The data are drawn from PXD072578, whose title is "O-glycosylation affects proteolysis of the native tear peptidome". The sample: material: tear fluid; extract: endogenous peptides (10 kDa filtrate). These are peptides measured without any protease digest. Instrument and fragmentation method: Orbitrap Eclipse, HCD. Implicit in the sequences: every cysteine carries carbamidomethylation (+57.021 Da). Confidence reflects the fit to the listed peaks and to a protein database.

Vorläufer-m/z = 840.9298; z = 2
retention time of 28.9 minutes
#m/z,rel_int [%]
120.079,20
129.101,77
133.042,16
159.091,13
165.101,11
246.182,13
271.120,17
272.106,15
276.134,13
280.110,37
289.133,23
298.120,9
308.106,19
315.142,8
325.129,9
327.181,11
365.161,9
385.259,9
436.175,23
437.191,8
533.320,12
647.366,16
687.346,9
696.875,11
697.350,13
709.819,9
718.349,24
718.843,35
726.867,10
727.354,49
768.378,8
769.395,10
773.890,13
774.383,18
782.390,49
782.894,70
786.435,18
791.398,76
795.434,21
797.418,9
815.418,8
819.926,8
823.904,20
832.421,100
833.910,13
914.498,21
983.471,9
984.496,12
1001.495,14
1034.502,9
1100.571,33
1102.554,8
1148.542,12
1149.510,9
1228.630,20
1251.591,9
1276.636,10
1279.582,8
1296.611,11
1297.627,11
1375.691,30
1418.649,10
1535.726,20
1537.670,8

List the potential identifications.
KCFQWQRNMRKV, near certain

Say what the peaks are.
Imm-F 120.08; Imm-C(cam) 133.04; Imm-W 159.09; y2 246.18; b2-H2O 271.12; b2-NH3 272.11; int(FQ) 276.13; int(CF-CO) 280.11; b2 289.13; int(CF) 308.11; y3-NH3 385.26; y4 533.32; y5 647.37; y10²⁺ 696.88; b10²⁺ 718.35; y11-NH3²⁺ 768.38; b11-NH3²⁺ 773.89; b11²⁺ 782.39; b11²⁺ iso1 782.89; y6-NH3 786.44; precursor-NH3²⁺ 832.42; y7-NH3 914.50; b7 1034.50; y8-NH3 1100.57; b8 1148.54; y9-NH3 1228.63; a9 1251.59; b9 1279.58; y10-NH3 1375.69; b10-NH3 1418.65; y11-NH3 1535.73

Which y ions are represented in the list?
y2, y4, y5 and y10.

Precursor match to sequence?
m/z (calc) = 840.9323; error = -3.0 ppm.